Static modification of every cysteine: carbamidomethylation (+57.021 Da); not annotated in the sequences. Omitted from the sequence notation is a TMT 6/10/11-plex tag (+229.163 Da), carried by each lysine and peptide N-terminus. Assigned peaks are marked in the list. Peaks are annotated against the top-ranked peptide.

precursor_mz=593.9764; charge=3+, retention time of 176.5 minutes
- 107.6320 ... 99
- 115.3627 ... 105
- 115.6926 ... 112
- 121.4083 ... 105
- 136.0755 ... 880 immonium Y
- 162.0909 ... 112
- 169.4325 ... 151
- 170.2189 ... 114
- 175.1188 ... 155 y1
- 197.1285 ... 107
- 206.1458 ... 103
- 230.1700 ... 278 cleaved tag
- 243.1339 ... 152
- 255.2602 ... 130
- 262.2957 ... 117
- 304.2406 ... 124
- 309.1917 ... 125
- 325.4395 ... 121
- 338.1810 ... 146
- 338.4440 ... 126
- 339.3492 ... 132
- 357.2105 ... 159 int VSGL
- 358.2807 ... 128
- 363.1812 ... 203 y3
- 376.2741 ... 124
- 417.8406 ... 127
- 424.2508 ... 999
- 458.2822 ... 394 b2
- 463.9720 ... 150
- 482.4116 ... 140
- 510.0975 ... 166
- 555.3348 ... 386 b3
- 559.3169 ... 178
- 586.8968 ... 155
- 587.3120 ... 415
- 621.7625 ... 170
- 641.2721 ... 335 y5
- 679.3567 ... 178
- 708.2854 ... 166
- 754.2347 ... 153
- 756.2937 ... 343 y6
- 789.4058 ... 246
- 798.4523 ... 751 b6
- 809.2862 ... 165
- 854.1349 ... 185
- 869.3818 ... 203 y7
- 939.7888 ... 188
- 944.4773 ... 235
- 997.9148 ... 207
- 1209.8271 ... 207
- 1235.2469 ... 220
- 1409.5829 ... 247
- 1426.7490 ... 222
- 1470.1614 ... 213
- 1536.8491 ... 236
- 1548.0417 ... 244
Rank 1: IDPVSGLIDYDGMR
P(correct): 99%
Modified residues: only the fixed ones; Molecular formula: C75[13C]4H127N18[15N]O25S; Theoretical neutral mass: 1778.9076 Da; Matched intensity: 33%; Backbone bonds with an ion: 8 of 13; Protein: Serine hydroxymethyltransferase (MGAL_10B048734, A0A8B6GKD8); Location: 178-191; Measured neutral mass: 1778.907 Da; Residues whose order the peaks leave open: I1-D2, V4-G6, Y10-D11, G12-M13

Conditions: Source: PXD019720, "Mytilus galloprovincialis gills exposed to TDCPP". Origin (species): Mytilus galloprovincialis. Experimental condition: run type: fraction series; material: gills; mixed conditions: control, solvent control (acetone) and TDCPP 10 µg/L at 7 and 28 days; extract: high pH reversed-phase peptide fraction; fraction: fraction 4. Enzymatic digestion was performed using trypsin. Acquisition was done on LTQ Orbitrap Elite.